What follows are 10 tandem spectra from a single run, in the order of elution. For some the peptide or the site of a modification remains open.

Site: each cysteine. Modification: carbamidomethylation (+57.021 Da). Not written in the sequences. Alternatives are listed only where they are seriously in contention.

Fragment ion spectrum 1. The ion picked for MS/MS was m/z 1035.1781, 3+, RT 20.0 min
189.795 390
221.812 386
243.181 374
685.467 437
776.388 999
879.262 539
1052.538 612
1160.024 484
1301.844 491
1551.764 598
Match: unidentified

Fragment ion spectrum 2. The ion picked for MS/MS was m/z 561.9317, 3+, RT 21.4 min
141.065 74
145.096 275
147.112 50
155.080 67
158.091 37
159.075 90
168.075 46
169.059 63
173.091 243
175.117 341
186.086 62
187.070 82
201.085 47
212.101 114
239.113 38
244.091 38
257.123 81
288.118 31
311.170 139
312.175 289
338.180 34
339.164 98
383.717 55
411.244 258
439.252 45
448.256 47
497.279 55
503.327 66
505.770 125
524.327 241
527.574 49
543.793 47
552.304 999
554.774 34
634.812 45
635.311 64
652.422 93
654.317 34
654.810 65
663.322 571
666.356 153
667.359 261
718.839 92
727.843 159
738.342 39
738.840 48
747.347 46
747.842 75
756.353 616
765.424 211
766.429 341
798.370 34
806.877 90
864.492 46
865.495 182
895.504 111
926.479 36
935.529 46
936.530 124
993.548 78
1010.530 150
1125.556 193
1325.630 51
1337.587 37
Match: ATGEGE[+14.0157]DDENKLVHR
Reliability: good
Modified residues: methylation on E6 | Theoretical neutral mass: 1682.7860 Da
Ions assigned: 141.065 is int(TG-H2O), 145.096 is a2, 155.080 is b2-H2O, 158.091 is y1-NH3, 159.075 is int(TG), 169.059 is int(GE-H2O), 173.091 is b2, 175.117 is y1, 187.070 is int(GE), 201.085 is int(GE[+14.0157]), 212.101 is b3-H2O, 244.091 is int(EN), 288.118 is int(TGE), 312.175 is y2, 411.244 is y3, 439.252 is y7-H2O 2+, 448.256 is y7 2+, 505.770 is y8 2+, 524.327 is y4, 554.774 is y9-NH3 2+, 634.812 is y10 2+, 635.311 is y10 2+ isotope, 652.422 is y5, 654.317 is y11-H2O 2+, 654.810 is y11-NH3 2+, 663.322 is y11 2+, 718.839 is y12-H2O 2+, 727.843 is y12 2+, 747.347 is y13-H2O 2+, 747.842 is y13-NH3 2+, 756.353 is y13 2+, 798.370 is y14-NH3 2+, 806.877 is y14 2+, 895.504 is y7, 1010.530 is y8, 1125.556 is y9, 1325.630 is y11

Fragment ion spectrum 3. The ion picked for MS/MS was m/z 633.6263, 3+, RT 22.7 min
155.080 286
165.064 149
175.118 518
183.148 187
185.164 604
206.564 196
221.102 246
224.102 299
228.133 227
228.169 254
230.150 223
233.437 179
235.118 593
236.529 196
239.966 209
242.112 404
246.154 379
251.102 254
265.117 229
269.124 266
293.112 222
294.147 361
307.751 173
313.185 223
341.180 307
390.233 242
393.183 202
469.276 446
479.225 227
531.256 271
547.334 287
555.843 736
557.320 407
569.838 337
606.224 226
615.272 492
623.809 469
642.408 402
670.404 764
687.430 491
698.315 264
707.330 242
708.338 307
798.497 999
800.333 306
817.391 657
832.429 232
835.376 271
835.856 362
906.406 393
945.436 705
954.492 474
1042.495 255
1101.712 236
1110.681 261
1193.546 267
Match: VKADYESAQAHFQEM[+15.9949]K with an M+1 precursor
Reliability: good
Modified residues: oxidation on M15 | Theoretical neutral mass: 1896.8676 Da
Ions assigned: 228.169 is b2, 230.150 is y2-CH4SO, 294.147 is y2, 698.315 is y5, 800.333 is y13 2+, 835.376 is y6, 835.856 is y14 2+, 906.406 is y7

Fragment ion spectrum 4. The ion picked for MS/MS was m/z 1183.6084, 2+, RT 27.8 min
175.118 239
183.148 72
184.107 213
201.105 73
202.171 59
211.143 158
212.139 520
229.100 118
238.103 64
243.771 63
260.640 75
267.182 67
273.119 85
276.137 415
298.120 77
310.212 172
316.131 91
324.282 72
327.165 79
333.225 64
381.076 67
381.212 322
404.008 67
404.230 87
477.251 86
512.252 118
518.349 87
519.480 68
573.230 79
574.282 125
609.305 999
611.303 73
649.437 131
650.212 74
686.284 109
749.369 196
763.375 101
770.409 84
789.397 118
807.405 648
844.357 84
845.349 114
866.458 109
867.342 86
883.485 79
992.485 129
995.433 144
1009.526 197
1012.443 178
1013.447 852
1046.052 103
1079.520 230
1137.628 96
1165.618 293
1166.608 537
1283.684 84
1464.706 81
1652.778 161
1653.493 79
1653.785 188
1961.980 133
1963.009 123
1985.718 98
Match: M[+15.9949]KKPLVSTSANISGQPTPMSFK with an M+1 precursor
Reliability: good
Modified residues: oxidation on M1 | Theoretical neutral mass: 2364.2181 Da
Ions assigned: 212.139 is b2-CH4SO, 273.119 is int(SAN), 276.137 is b2, 298.120 is int(PMS-H2O), 310.212 is int(PLV), 316.131 is int(PMS), 327.165 is int(QPT), 381.212 is y3, 404.230 is b3, 512.252 is y4, 609.305 is y5, 649.437 is b6-CH4SO, 789.397 is y7-H2O, 807.405 is y7, 992.485 is y9, 1079.520 is y10, 1464.706 is y14, 1652.778 is y16, 1653.785 is y16 isotope, 1961.980 is y19

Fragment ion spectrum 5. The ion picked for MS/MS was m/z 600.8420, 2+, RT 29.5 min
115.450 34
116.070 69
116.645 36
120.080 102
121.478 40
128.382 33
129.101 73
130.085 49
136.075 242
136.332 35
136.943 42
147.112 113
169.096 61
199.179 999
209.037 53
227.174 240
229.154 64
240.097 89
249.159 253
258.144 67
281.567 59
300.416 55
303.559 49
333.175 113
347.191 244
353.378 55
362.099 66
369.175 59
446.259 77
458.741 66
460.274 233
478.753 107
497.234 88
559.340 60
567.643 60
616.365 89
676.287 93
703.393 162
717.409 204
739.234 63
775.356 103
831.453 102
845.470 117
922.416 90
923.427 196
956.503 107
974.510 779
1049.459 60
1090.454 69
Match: LIEQTGVIGE[+14.0157]K
Reliability: fair
Ions assigned: 129.101 is y1-H2O, 130.085 is y1-NH3, 147.112 is y1, 199.179 is a2, 227.174 is b2, 258.144 is int(TGV), 347.191 is y3, 460.274 is y4, 478.753 is y9-H2O 2+, 559.340 is y5, 616.365 is y6, 717.409 is y7, 845.470 is y8, 956.503 is y9-H2O, 974.510 is y9

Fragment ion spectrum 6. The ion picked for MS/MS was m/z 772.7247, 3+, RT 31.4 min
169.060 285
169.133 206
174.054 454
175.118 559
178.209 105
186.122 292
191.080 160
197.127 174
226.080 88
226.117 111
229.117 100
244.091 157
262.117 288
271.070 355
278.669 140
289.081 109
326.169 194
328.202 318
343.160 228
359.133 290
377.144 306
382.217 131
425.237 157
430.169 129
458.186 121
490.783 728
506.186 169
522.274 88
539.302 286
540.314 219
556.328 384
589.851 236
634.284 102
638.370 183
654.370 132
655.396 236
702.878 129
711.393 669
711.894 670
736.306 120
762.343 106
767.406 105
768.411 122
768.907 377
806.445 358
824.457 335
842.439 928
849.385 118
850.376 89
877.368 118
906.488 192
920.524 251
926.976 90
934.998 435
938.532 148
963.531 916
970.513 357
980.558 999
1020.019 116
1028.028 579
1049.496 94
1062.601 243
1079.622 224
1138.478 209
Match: AW[+3.9949]DAGKFDNEVVPVEVPQRR
Reliability: good
Modified residues: oxidation to kynurenine on W2 | Theoretical neutral mass: 2315.1658 Da
Ions assigned: 169.133 is int(VP-CO), 175.118 is y1, 186.122 is int(GK), 197.127 is int(VP), 226.080 is int(NE-H2O), 226.117 is int(PQ), 229.117 is int(EV), 244.091 is int(NE), 262.117 is b2, 278.669 is y4 2+, 326.169 is int(PVE), 328.202 is y5 2+, 343.160 is int(NEV), 359.133 is b3-H2O, 377.144 is b3, 382.217 is int(PQR), 425.237 is int(EVVP), 430.169 is b4-H2O, 458.186 is int(DNEV), 490.783 is y8 2+, 506.186 is int(FDNE), 539.302 is y4-NH3, 540.314 is y9 2+, 556.328 is y4, 589.851 is y10 2+, 638.370 is y5-NH3, 654.370 is y11 2+, 655.396 is y5, 702.878 is y12-NH3 2+, 711.393 is y12 2+, 711.894 is y12 2+ isotope, 767.406 is y6-NH3, 768.907 is y13 2+, 842.439 is y14 2+, 906.488 is y15 2+, 934.998 is y16 2+, 963.531 is y8-NH3, 970.513 is y17 2+, 980.558 is y8, 1028.028 is y18 2+, 1062.601 is y9-NH3, 1079.622 is y9, 1138.478 is b10

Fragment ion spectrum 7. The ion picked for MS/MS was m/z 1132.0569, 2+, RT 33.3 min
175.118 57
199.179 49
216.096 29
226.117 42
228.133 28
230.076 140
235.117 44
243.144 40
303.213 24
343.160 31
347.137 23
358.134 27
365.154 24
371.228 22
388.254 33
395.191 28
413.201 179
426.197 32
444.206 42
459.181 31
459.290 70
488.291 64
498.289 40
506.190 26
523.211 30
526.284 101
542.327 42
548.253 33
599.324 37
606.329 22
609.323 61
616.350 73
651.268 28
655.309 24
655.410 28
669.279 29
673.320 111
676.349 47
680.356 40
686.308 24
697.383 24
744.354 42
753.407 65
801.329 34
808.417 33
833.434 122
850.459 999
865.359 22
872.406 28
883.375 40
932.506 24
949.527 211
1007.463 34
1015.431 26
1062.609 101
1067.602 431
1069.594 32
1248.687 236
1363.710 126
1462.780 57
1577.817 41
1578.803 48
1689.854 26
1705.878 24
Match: NN[+0.9840]LTNQDVDWLVPHQANKR
Reliability: fair
Also possible: N[+0.9840]NLTNQDVDWLVPHQANKR (speculative)
The fragments leave the site open.
Ions assigned (first sequence): 175.118 is y1, 216.096 is int(TN), 230.076 is b2, 235.117 is int(PH), 243.144 is int(NK), 303.213 is y2, 343.160 is b3, 358.134 is int(NQD), 426.197 is b4-H2O, 444.206 is b4, 459.181 is int(TNQD), 488.291 is y4, 548.253 is int(PHQAN), 599.324 is y5-NH3, 616.350 is y5, 669.279 is b6-NH3, 676.349 is int(PHQANK), 686.308 is b6, 753.407 is y6, 801.329 is b7, 833.434 is y7-NH3, 850.459 is y7, 883.375 is b8-NH3, 932.506 is y8-NH3, 949.527 is y8, 1015.431 is b9, 1062.609 is y9, 1248.687 is y10, 1363.710 is y11, 1462.780 is y12, 1577.817 is y13, 1705.878 is y14

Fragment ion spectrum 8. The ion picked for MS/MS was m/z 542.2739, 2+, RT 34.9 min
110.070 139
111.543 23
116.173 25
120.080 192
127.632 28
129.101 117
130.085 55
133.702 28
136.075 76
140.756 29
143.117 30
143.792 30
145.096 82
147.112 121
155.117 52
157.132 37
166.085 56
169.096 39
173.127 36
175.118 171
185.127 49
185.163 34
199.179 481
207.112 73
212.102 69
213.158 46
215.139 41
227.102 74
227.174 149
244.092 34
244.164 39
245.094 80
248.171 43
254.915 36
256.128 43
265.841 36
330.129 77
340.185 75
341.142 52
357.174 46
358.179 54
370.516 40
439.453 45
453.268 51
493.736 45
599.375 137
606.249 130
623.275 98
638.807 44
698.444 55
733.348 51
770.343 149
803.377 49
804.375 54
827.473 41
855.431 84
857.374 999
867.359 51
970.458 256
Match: ILSFW[+31.9898]TER
Reliability: good
Modified residues: dioxidation on W5 | Theoretical neutral mass: 1082.5397 Da
Ions assigned: 120.080 is Imm-F, 175.118 is y1, 199.179 is a2, 227.174 is b2, 606.249 is y4-NH3, 623.275 is y4, 770.343 is y5, 857.374 is y6, 970.458 is y7

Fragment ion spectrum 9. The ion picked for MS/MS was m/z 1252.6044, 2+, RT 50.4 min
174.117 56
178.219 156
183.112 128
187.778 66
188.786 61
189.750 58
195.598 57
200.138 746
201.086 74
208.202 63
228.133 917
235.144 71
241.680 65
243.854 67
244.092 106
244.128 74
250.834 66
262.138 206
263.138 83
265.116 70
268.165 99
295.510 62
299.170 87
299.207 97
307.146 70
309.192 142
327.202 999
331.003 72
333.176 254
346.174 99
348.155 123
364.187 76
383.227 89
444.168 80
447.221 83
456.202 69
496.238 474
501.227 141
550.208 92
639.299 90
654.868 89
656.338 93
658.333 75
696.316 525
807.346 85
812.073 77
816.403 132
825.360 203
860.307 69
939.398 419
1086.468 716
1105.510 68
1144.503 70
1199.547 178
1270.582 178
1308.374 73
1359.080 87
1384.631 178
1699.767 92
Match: NLVYTTIDSLNAIFNEGE[+14.0157]YADK
Reliability: good
Modified residues: methylation on E18 | Theoretical neutral mass: 2503.2118 Da
Ions assigned: 200.138 is a2, 201.086 is int(GE[+14.0157]), 228.133 is b2, 235.144 is int(VY-CO), 244.092 is int(NE), 244.128 is y2-H2O, 262.138 is y2, 263.138 is int(VY), 265.116 is int(YT), 299.170 is int(LNA), 299.207 is a3, 309.192 is b3-H2O, 327.202 is b3, 333.176 is y3, 346.174 is int(VYT-H2O), 364.187 is int(VYT), 444.168 is int(NEGE[+14.0157]), 496.238 is y4, 639.299 is y5, 696.316 is y6, 807.346 is y7-H2O, 825.360 is y7, 939.398 is y8, 1086.468 is y9, 1199.547 is y10, 1270.582 is y11, 1384.631 is y12, 1699.767 is y15

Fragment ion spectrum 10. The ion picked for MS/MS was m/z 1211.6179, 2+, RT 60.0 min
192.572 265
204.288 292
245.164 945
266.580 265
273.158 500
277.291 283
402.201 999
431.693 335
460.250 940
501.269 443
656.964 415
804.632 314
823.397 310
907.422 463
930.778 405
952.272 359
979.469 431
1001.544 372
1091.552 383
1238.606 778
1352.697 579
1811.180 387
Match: [+26.0157]-FVEVNTQNILFIAGGAFDGVER
Reliability: tentative
Ions assigned: 245.164 is a2, 273.158 is b2, 402.201 is b3, 460.250 is y4, 501.269 is b4, 907.422 is y9, 1091.552 is y11, 1238.606 is y12

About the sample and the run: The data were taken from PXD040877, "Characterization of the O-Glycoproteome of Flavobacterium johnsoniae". Sample source (organism): Flavobacterium johnsoniae UW101. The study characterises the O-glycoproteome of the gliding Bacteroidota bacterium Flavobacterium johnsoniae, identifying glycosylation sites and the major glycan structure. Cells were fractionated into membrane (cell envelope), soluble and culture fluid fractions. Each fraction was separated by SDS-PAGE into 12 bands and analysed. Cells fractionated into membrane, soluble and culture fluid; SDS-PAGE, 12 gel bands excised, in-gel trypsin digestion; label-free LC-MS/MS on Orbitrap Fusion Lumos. The sample: strain: UW101; material: soluble fraction; extract: SDS-PAGE gel bands, trypsin digest. Proteolysis was carried out with trypsin. Source instrument: Orbitrap Fusion Lumos.